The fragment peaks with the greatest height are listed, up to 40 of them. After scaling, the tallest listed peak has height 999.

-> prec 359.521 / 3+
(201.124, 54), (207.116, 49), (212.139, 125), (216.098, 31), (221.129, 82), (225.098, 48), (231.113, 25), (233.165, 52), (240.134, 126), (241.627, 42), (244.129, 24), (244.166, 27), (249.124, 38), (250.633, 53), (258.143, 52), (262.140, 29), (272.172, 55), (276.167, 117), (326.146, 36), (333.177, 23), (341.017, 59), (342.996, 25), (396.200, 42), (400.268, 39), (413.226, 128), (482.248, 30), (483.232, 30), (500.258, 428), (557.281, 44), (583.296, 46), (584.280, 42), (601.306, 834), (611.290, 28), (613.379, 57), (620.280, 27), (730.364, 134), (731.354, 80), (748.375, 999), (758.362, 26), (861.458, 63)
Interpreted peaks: y2 (276.167), y3 (413.226), y3++ (207.116), y4 (500.258), y4++ (250.633), y5 (601.306), y6 (748.375), y7 (861.458), b3 (216.098), y3-NH3 (396.200), y4-H2O (482.248), y4-NH3 (483.232), y4-H2O++ (241.627), y5-H2O (583.296), y5-NH3 (584.280), y6-H2O (730.364), y6-NH3 (731.354), SI internal (201.124), FT-CO internal (221.129), SH internal (225.098), FT-H2O internal (231.113), GSI-H2O internal (240.134), FT internal (249.124), GSI internal (258.143), TSH internal (326.146)
Possible peptides:
  AGSIFTSHTR, 0.99
Molecular formula: C46H73N15O15; Monoisotopic mass: 1075.5411 Da; From protein: Large ribosomal subunit protein uL2B (RPL2B, P0CX46); Protein positions: 12-21; Measured neutral mass: 1075.541 Da; Peptide ends: one end was not made by the enzyme

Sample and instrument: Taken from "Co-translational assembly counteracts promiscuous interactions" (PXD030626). The biological source of the sample is Saccharomyces cerevisiae. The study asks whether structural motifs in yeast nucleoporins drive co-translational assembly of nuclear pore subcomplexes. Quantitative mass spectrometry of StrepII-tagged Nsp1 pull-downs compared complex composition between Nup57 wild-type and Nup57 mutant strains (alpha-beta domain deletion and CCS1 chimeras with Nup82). Recorded for this sample: material: affinity pull-down eluate. Enzyme used for proteolysis: trypsin. Mass spectrometer: Orbitrap Fusion Lumos. Peaks come from MaxQuant's processed lists, in which most multiply charged fragments are given as 1+.